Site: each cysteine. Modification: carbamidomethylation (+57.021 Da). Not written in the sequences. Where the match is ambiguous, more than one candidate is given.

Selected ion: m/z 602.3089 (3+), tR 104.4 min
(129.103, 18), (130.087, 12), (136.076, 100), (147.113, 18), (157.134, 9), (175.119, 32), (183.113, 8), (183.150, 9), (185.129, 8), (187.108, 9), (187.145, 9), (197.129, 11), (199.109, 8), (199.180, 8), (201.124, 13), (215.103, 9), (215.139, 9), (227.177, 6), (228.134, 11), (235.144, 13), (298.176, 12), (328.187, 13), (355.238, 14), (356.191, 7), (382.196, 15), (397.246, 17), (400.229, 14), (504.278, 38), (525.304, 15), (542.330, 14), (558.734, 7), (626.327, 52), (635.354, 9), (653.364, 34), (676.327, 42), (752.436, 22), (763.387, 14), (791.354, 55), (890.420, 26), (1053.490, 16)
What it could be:
- TPVVQQVYVDGDSLER	confident
Calculated monoisotopic mass: 1803.9003 Da | Mass error: +2.5 ppm | Share of listed intensity explained: 65% | Taxon: Caenorhabditis elegans | Precursor neutral mass: 1803.905 Da | Residues the ladder does not order: T1-P2, G11-D12, S13-E15
Labelled peaks: Y immonium 136.076; y1 175.119; int. SL-H2O 183.113; int. VD-CO 187.108; int. PV 197.129; b2 199.109; int. SL 201.124; int. VD 215.103; int. VQ 228.134; b3 298.176; int. VQQ 356.191; b4 397.246; y4 504.278; b5 525.304; b6-H2O 635.354; b6 653.364; y6 676.327; b7 752.436; y7 791.354; y8 890.420; y9 1053.490

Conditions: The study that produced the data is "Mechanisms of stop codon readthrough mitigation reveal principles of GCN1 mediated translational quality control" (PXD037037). The study covers Caenorhabditis elegans and Homo sapiens. The sample was digested using trypsin. The peptide ions were fragmented by HCD; the mass spectrometer was Q Exactive HF.